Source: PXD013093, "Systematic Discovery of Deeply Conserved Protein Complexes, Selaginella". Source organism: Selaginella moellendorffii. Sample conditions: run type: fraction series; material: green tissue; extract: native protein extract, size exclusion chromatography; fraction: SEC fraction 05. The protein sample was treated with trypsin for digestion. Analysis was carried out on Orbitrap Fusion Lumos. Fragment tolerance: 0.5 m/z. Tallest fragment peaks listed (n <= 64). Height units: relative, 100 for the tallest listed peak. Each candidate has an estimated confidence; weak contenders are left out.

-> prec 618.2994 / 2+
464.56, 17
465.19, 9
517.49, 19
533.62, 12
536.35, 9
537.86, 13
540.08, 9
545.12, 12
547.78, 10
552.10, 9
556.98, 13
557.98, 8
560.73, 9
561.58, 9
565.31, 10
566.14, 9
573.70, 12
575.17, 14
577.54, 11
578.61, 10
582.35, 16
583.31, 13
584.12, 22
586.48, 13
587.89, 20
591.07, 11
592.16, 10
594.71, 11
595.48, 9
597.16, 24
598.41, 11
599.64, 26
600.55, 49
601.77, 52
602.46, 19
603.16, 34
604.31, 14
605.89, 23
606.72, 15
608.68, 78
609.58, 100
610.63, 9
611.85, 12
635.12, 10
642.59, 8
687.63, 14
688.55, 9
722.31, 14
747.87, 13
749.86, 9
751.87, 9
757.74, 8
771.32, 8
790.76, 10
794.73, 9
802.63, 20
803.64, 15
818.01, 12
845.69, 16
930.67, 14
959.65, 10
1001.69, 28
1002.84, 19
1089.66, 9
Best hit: SM[Oxidation]AQDAVDAAIK
Confidence in the match: confident
Precursor error: -1.7 ppm
Matched intensity: 21%
Bond coverage: 6 of 11
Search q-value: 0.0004
Neutral mass: 1234.584 Da
Marked peaks: 609.58 (precursor-H2O 2+), 1001.69 (y10), 802.63 (y8), 517.49 (y5), 1002.84 (y10 isotope), 930.67 (y9), 687.63 (y7), 1089.66 (b11)